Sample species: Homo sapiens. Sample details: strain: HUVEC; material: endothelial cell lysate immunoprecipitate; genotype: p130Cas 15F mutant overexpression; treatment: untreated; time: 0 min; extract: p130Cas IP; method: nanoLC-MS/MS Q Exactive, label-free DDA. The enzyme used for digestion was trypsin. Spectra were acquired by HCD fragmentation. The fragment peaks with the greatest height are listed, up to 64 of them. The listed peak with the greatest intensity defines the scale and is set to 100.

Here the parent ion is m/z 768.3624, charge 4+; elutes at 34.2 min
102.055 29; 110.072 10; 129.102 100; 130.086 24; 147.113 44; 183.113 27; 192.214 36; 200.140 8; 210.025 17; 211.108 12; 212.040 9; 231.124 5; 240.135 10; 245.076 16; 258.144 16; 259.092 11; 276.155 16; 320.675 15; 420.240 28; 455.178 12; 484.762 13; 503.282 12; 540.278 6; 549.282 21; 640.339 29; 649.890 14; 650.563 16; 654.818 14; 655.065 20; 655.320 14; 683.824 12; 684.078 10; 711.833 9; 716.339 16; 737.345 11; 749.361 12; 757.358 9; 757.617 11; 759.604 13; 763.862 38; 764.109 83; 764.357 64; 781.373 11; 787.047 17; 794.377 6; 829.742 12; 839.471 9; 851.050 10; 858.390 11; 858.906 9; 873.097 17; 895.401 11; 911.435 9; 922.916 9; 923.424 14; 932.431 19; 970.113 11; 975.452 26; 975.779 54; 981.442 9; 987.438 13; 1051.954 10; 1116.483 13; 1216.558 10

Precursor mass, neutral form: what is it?
By the relation M = (m/z − 1.00728) × 4, M is 3069.420 Da.

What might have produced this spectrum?
[Gln->pyro-Glu]-QVEDEKNSFREQLEEEEEAKHNLEK, secure

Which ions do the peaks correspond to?
y1 +K = 147.113, y2 +E = 276.155, y4 +NL = 503.282, y5 +H = 640.339, y5(2+) = 320.675, y7 +AK = 839.471, y7(2+) = 420.240, y8(2+) +E = 484.762, y9(2+) +E = 549.282, y19(3+) = 787.047, y20(3+) +K = 829.742, b2 +[Gln->pyro-Glu]-QV = 211.108, b4 +ED = 455.178, b10 = 1216.558, b14(2+) = 858.390, b15(2+) +E = 922.916, b16(2+) +E = 987.438, b17(2+) +E = 1051.954, b18(2+) +E = 1116.483, b23(3+) = 932.431, b24(3+) +E = 975.452, y1-18 = 129.102, y1-17 = 130.086, y2-18 = 258.144, y9-18(2+) = 540.278, a2 = 183.113, parent-18(4+) = 763.862, parent-17(4+) = 764.109, int. AK = 200.140, int. ED = 245.076, int. EE = 259.092, immonium E = 102.055, immonium H = 110.072, parent-17(4+) isotope = 764.357, b15(2+) isotope = 923.424, b24(3+) isotope = 975.779

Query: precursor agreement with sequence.
Theory gives m/z 768.3614; the error is then +1.4 ppm.

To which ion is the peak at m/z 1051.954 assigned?
That's b17(2+) at m/z 1051.954, in other words the first 17 residues (QVEDEKNSFREQLEEEE), charge 2+.